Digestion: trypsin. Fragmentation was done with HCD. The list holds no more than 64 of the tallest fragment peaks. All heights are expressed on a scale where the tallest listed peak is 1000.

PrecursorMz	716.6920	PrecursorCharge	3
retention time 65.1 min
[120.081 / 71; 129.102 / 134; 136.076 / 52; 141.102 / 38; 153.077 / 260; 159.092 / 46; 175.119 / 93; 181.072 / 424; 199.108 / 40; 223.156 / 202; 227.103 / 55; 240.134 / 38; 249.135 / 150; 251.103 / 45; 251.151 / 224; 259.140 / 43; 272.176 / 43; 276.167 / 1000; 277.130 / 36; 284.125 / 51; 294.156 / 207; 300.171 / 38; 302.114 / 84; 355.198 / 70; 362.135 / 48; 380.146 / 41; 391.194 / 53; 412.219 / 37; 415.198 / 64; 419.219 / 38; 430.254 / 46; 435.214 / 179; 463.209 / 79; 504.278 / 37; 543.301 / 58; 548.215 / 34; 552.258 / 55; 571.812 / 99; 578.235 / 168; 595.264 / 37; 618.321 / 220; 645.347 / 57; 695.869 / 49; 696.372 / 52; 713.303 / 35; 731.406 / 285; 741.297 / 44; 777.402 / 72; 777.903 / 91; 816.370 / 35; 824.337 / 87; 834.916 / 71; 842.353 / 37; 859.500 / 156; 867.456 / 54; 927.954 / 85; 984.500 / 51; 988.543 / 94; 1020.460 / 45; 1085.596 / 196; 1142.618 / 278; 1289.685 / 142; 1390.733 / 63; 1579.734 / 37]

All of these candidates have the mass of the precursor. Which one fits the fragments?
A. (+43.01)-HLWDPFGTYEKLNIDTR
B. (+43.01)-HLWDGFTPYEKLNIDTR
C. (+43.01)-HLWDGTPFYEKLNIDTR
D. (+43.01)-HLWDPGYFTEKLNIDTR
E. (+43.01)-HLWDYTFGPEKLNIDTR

E; (+43.01)-HLWDYTFGPEKLNIDTR. b and y ions matched: 16 for A, 16 for B, 16 for C, 16 for D and 24 for E.

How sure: 0.99
Fragment assignments: 120.081 imm F | 136.076 imm Y | 153.077 a1 | 159.092 imm W | 175.119 y1 | 181.072 b1 | 199.108 internal PE-CO | 227.103 internal PE | 259.140 y2-NH3 | 272.176 internal LW-CO | 276.167 y2 | 284.125 internal GPE | 294.156 b2 | 300.171 internal LW | 302.114 internal WD | 355.198 internal PEK | 362.135 internal DYT-H2O | 380.146 internal DYT | 391.194 y3 | 412.219 internal GPEK | 415.198 internal LWD | 430.254 y7^2 | 504.278 y4 | 543.301 y9^2 | 571.812 y10^2 | 595.264 b4 | 618.321 y5 | 645.347 y11^2 | 695.869 y12^2 | 696.372 y12^2+i | 731.406 y6 | 777.402 y13^2 | 777.903 y13^2+i | 834.916 y14^2 | 859.500 y7 | 927.954 y15^2 | 984.500 y16^2 | 988.543 y8 | 1085.596 y9 | 1142.618 y10 | 1289.685 y11 | 1390.733 y12